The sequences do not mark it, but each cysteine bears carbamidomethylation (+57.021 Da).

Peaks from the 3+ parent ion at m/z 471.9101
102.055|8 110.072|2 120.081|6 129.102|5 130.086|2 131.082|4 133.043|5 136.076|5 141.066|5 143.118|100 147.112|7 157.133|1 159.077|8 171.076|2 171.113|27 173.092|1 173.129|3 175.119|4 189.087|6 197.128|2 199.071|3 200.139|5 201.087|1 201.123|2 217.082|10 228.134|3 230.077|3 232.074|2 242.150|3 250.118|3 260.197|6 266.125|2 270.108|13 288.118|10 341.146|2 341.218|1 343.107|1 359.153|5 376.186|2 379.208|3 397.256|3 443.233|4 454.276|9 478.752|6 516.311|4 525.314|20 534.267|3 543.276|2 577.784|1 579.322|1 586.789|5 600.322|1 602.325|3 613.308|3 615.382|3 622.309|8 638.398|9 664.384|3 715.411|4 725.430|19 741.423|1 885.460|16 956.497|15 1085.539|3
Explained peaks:
| m/z | ion |
|---|---|
| 147.11 | y1 +K |
| 260.20 | y2 +L |
| 397.26 | y3 +H |
| 454.28 | y4 +G |
| 525.31 | y5 +A |
| 638.40 | y6 +L |
| 725.43 | y7 +S |
| 885.46 | y8 +C |
| 443.23 | y8++ |
| 956.50 | y9 +A |
| 478.75 | y9++ |
| 1085.54 | y10 +E |
| 543.28 | y10++ |
| 586.79 | y11++ +S |
| 622.31 | y12++ +A |
| 171.11 | b2 +GI |
| 242.15 | b3 +A |
| 129.10 | y1-H2O |
| 130.09 | y1-NH3 |
| 534.27 | y10-H2O++ |
| 577.78 | y11-H2O++ |
| 613.31 | y12-H2O++ |
| 143.12 | a2 |
| 131.08 | int(AS-CO) |
| 141.07 | int(AS-H2O) |
| 159.08 | int(AS) |
| 173.09 | int(EA-CO) |
| 173.13 | int(SL-CO) |
| 189.09 | int(SE-CO) |
| 199.07 | int(SE-H2O) |
| 201.09 | int(EA) |
| 201.12 | int(SL) |
| 217.08 | int(SE) |
| 232.07 | int(AC) |
| 266.13 | int(AGH) |
| 270.11 | int(ASE-H2O) |
| 288.12 | int(ASE) |
| 359.15 | int(ASEA) |
| 379.21 | int(LAGH) |
| 102.06 | Imm-E |
| 110.07 | Imm-H |
| 133.04 | Imm-C(cam) |
Peptide candidates:
- GIASEACSLAGHLK, probability 0.99
Modified residues: only the fixed ones | Mass error: +0.2 ppm | Bonds covered: 12 of 13 | Precursor neutral mass: 1412.708 Da | Residues whose order the peaks leave open: G1-I2

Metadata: Experimental condition: organism: Synechococcus; treatment: cyanophage infection. Peptides were produced with trypsin as the protease. Run on Q Exactive, fragmented with HCD.